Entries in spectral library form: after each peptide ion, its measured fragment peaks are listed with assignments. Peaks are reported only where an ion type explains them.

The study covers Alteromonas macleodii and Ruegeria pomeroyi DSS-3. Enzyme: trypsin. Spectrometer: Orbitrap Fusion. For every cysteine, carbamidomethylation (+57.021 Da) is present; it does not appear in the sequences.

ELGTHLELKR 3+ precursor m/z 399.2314
BEGIN PEAKS
158.0923, 15 y1-NH3
175.1190, 100 y1
215.1389, 31 a2
225.1231, 18 b2-H2O
296.1349, 24 internal-GTH
303.2137, 20 y2
416.2987, 21 y3
468.2739, 15 y8-H2O^2+
477.2800, 59 y8^2+
545.3407, 47 y4
658.4244, 64 y5
END PEAKS
Certainty: near certain